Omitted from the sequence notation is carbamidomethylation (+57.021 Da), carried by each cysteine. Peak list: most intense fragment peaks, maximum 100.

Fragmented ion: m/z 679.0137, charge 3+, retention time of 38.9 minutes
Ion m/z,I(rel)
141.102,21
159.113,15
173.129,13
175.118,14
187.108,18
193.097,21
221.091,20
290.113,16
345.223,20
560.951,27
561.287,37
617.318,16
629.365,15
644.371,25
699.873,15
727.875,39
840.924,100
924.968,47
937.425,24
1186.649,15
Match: VSPAPEHMADIDKALDVAR, probability 90%
PTMs: none
Calculated monoisotopic mass: 2034.0204 Da
Error: -0.6 ppm
Bond coverage: 7 of 18
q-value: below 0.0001
Protein: UDP-2,3-diacylglucosamine pyrophosphatase LpxI (lpxI, Q9A716)
Residues: 142-160
Species: Caulobacter vibrioides
Neutral mass: 2034.019 Da
Order taken from the database: V1-S2, P3-A4, P5-E6, H7-M8, A9-K13, A14-D16, V17-A18
Peak labels: a2 159.113, y1 175.118, b2 187.108, y3 345.223, y6 644.371, y13(2+) 727.875, y15(2+) 840.924, y17(2+) 924.968, y11 1186.649

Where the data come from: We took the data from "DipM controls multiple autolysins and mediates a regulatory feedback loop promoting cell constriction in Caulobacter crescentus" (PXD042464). Derived from Caulobacter vibrioides. Conditions of this sample: strain: NA1000 derivative; material: cells; extract: anti-FLAG co-immunoprecipitation after formaldehyde crosslinking. Proteolysis was carried out with trypsin. Recorded with HCD fragmentation (instrument: Q Exactive Plus).